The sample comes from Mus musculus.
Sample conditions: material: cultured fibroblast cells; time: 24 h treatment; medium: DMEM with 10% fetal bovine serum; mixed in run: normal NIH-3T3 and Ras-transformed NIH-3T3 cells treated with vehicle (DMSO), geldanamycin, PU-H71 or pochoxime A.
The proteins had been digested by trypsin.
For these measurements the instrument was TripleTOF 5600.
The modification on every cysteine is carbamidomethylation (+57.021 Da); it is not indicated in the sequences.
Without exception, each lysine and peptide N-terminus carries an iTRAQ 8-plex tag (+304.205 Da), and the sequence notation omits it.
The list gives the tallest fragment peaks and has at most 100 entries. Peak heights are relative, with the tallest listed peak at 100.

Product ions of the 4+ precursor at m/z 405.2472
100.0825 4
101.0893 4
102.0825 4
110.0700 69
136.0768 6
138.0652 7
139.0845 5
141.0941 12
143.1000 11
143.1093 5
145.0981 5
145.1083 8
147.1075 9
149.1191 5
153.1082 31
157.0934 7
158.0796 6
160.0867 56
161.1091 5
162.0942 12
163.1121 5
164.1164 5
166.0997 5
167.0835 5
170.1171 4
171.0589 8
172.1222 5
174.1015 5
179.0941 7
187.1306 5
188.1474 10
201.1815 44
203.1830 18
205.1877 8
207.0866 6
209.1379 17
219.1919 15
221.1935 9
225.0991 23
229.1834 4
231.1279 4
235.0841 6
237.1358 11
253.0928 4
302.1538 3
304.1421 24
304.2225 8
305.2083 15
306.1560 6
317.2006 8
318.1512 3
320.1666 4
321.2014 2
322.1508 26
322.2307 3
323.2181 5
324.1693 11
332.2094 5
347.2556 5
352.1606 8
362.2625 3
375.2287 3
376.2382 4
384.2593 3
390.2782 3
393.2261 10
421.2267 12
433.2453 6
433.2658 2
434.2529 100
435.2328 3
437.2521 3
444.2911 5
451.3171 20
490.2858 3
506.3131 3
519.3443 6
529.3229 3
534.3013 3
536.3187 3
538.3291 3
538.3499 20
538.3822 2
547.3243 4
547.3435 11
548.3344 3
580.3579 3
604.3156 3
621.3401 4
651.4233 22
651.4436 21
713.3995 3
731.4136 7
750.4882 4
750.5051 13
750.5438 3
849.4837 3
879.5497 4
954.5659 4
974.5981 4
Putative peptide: EIPSHVLSK
Match confidence: secure
Modifications: only the fixed ones
Molecular formula: C59[13C]14H124N18[15N]2O20
Error: -7.0 ppm
Share of listed intensity explained: 37%
Measured neutral mass: 1616.960 Da
Explained peaks:
ion	m/z
imm. H	110.0700
int(PSH-H2O)	304.1421
int(SHV-H2O)	306.1560
int(PSH)	322.1508
int(SHV)	324.1693
b1	434.2529
int(IPSH)	435.2328
int(SHVL)	437.2521
y5++	444.2911
y1	451.3171
a2	519.3443
b2-H2O	529.3229
int(PSHVL)	534.3013
y7++	536.3187
y2	538.3499
b2	547.3435
int(PSHVLS)	621.3401
y3	651.4436
b4-H2O	713.3995
b4	731.4136
y4	750.5051
y6	974.5981